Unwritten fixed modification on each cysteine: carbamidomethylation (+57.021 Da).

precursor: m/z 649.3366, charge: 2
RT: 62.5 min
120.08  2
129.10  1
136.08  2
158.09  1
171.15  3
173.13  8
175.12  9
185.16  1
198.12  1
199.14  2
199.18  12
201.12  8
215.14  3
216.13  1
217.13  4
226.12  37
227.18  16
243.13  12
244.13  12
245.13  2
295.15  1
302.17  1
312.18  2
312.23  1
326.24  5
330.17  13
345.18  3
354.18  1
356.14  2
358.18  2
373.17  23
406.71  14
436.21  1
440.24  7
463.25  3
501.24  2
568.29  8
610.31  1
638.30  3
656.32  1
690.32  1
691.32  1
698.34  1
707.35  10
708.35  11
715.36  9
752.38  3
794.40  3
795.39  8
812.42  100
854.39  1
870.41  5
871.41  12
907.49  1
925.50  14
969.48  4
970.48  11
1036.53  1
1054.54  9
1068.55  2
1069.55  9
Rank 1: (+43.01)-SLELPFQGAHR (prob. 0.99)
PTMs: carbamylation on the N-terminus
Chemical formula: C57H88N18O17
Monoisotopic mass: 1296.6575 Da
Protein: Myelin-associated glycoprotein (MAG, P20916)
Location: 498-508
Stretches of unproven order: S1-L2, G8-A9
Fragment assignments: 120.08: imm. F | 158.09: y1-NH3 | 175.12: y1 | 215.14: int(LE-CO) | 216.13: a2 | 217.13: int(PF-CO) | 226.12: b2-H2O | 243.13: int(LE) | 244.13: b2 | 245.13: int(PF) | 295.15: y2-NH3 | 312.18: y2 | 345.18: a3 | 358.18: y6(2+) | 373.17: b3 | 406.71: y7(2+) | 440.24: y4 | 463.25: y8(2+) | 501.24: int(PFQGA) | 568.29: y5 | 638.30: int(PFQGAH) | 698.34: y6-NH3 | 715.36: y6 | 795.39: y7-NH3 | 812.42: y7 | 925.50: y8 | 1036.53: y9-H2O | 1054.54: y9

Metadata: The analysed material came from Homo sapiens. The protease used was trypsin. The technique used to fragment the peptides was HCD.